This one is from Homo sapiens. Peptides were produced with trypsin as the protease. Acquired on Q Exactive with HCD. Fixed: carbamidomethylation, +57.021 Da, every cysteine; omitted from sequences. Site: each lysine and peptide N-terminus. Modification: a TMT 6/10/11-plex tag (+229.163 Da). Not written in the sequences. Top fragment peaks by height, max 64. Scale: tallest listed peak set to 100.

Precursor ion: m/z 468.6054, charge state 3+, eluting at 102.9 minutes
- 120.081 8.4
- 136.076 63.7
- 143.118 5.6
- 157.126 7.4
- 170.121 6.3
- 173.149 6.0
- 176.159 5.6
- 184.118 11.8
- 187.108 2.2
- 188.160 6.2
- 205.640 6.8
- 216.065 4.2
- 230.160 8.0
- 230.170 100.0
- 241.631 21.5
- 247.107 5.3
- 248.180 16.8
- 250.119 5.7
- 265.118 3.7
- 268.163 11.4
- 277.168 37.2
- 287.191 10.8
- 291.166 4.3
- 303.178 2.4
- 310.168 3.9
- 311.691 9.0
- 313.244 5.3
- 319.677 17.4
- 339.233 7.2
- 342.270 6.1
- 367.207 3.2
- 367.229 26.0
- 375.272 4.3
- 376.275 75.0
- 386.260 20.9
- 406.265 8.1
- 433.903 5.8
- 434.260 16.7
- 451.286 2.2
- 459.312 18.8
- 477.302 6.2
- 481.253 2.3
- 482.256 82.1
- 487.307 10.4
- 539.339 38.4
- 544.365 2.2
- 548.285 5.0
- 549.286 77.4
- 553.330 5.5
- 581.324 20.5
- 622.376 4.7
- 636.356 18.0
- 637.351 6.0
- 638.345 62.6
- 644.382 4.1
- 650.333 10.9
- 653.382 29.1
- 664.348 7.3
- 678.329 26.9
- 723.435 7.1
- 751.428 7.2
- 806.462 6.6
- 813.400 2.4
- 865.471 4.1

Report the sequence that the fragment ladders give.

At charge 3+, a precursor m/z of 468.6054 gives a neutral mass of 1402.794 Da.

Take water plus a proton (19.018) as the start and read the y series from the C-terminus:
y1 376.275: +357.257 = K(+229.16)
y2 539.339: +163.064 = Y
y3 653.382: +114.043 = N
Between the last y ion and the whole peptide (MH+): 750.42 = residues left unassigned

From a start of one proton (1.007), the b ions read from the N-terminal end:
b1 367.229: +366.222 = H with the terminal +229.16
b2 482.256: +115.027 = D
b3 581.324: +99.068 = V
b4 638.345: +57.021 = G
b5 751.428: +113.083 = L/I
b6 865.471: +114.043 = N
Subtracting water and the last b ion from MH+: 520.32 = a gap consistent with K(+229.16) + Y

The matching peptide is HDVGLNYK; 1402.797 Da is its calculated mass. The masses do not tell L from I, so that choice is not read from the ladders.

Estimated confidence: firm
Peak annotations:
136.076 → immonium Y
184.118 → b1++
230.170 → cleaved tag
241.631 → b2++
291.166 → b3++
319.677 → b4++
339.233 → a1+
367.229 → b1+
376.275 → y1+
482.256 → b2+
539.339 → y2+
553.330 → a3+
581.324 → b3+
636.356 → y3-NH3+
638.345 → b4+
653.382 → y3+
723.435 → a5+
751.428 → b5+
806.462 → y5-NH3+
865.471 → b6+